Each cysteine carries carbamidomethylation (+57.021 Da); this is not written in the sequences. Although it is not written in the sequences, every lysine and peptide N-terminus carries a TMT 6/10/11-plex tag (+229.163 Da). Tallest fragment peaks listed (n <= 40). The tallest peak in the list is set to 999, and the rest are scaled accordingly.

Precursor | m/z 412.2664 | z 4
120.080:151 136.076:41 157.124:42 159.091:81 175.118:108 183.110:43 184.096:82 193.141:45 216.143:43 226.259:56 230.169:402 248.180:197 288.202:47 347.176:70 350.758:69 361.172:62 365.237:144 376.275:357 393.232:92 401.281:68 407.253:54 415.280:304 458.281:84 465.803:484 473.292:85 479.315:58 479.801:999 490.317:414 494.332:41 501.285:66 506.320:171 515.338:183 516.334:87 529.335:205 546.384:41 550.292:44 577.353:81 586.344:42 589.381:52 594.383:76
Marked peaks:
  376.275 y1
  490.317 y2
  589.381 y3
  350.758 b2++
  415.280 b3++
  479.801 b4++
  529.335 b5++
  473.292 y2-NH3
  230.169 whole tag
Candidate: KLEEVVNK
Estimated confidence: high, 99%
Next best: none close
Mods: only the fixed ones; Monoisotopic mass: 1645.0383 Da; Intensity explained: 50%; Bond coverage: 6 of 7; Protein match: Zinc finger CCCH domain-containing protein 15 (ZC3H15, Q8WU90); Observed mass: 1645.036 Da; Order not fixed by the main ion series: K1-L2

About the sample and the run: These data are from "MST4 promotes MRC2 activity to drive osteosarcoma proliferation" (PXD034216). The biological source of the sample is Homo sapiens. Sample conditions: strain: SaOS-2; material: osteosarcoma cells; tmt mix: MST4 overexpression and empty vector control, three replicates each. Proteins were digested with trypsin. Instrument used: Orbitrap Fusion. Fragmentation used: HCD.